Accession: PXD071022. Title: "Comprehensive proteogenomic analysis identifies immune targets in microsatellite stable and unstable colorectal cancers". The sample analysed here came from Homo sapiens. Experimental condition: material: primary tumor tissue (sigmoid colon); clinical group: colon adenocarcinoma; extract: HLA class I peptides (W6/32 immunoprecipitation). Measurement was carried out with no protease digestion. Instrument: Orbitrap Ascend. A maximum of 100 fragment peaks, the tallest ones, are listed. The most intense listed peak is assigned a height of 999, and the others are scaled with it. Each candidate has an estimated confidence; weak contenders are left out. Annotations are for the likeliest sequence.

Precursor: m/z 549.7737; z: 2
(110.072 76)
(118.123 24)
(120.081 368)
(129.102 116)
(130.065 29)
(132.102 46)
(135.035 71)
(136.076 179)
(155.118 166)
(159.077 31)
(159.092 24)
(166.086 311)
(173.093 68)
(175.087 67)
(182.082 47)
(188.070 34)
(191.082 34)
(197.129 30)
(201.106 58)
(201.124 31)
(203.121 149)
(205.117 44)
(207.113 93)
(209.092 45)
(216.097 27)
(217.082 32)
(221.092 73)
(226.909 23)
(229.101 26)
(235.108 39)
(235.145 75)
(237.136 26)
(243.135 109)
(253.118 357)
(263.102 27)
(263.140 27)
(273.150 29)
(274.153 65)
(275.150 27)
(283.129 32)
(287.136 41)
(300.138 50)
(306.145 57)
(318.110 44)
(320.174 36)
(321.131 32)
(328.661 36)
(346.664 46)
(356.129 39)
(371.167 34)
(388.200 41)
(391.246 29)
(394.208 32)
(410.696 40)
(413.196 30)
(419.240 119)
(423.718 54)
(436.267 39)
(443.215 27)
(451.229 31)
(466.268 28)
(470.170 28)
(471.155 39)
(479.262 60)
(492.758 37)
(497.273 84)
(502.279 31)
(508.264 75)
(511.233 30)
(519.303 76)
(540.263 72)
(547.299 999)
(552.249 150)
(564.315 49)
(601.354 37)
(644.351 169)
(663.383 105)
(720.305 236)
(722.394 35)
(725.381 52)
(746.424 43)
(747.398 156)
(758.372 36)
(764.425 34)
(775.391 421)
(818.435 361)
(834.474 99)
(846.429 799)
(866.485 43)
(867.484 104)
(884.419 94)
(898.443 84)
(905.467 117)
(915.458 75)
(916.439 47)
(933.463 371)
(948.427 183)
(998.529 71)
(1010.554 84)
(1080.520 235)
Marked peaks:
166.086,y1 +F
253.118,y2 +S
552.249,y5 +PMA
320.174,b2 +RY
419.240,b3 +V
547.299,b4 +Q
274.153,b4(2+)
644.351,b5 +P
775.391,b6 +M
388.200,b6(2+)
846.429,b7 +A
423.718,b7(2+)
933.463,b8 +S
235.108,y2-H2O
306.145,y3-H2O
758.372,b6-NH3
915.458,b8-H2O
916.439,b8-NH3
391.246,a3
519.303,a4
747.398,a6
818.435,a7
905.467,a8
159.077,int. AS
201.106,int. PM-CO
229.101,int. PM
235.145,int. YV-CO
263.140,int. YV
300.138,int. PMA
120.081,immonium F
136.076,immonium Y
Sequences that fit:
  RYVQPMASF, probability 0.99
Modifications: none
Chemical formula: C50H75N13O13S
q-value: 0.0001
Protein match: Transcription elongation factor SPT6 (SUPT6H, Q7KZ85)
Protein's organism: Homo sapiens
Precursor neutral mass: 1097.533 Da
Order taken from the database: R1-Y2